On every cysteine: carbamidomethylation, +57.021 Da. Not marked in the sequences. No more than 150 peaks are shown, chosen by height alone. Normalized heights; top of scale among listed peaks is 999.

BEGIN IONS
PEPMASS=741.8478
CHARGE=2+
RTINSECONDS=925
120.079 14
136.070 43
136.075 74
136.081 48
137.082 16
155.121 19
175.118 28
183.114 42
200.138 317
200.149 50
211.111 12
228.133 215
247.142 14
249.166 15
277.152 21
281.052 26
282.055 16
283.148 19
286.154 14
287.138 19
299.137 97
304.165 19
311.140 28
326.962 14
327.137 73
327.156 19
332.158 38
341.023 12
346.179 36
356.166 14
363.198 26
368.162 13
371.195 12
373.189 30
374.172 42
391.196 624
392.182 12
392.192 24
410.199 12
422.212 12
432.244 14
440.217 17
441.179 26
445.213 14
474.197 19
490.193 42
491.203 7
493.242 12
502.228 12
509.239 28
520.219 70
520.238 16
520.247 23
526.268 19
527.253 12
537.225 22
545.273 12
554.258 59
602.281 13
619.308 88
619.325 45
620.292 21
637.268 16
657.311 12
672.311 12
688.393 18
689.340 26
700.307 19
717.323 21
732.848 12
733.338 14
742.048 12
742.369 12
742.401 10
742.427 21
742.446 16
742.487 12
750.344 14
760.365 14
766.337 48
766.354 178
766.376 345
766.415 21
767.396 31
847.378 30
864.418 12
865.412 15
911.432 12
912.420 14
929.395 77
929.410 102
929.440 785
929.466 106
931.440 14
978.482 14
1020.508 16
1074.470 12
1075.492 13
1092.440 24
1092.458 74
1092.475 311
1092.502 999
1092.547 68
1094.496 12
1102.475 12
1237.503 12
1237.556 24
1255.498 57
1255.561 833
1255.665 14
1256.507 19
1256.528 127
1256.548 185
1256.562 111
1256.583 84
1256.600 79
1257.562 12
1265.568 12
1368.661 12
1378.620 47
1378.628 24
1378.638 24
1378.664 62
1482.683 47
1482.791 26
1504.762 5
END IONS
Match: NLYYYFVESER - high
PTMs: none; Molecular formula: C70H95N15O21; Explained intensity: 61%
Interpreted peaks:
175.118: y1
304.165: y2
520.238: y4
619.308: y5
766.376: y6
929.440: y7
1255.561: y9
1368.661: y10
228.133: b2
391.196: b3
554.258: b4
717.323: b5
1092.502: b8
286.154: y2-H2O
287.138: y2-NH3
502.228: y4-H2O
602.281: y5-NH3
911.432: y7-H2O
912.420: y7-NH3
1237.556: y9-H2O
211.111: b2-NH3
373.189: b3-H2O
374.172: b3-NH3
537.225: b4-NH3
700.307: b5-NH3
847.378: b6-NH3
1075.492: b8-NH3
200.138: a2
363.198: a3
526.268: a4
732.848: precursor-H2O²⁺
733.338: precursor-NH3²⁺
1482.683: precursor
247.142: internal FV
277.152: internal LY
311.140: internal YF
440.217: internal LYY
490.193: internal YYY
637.268: internal YYYF
120.079: Imm-F
136.075: Imm-Y

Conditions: Protein digestion was performed with trypsin. Measured on TripleTOF 5600.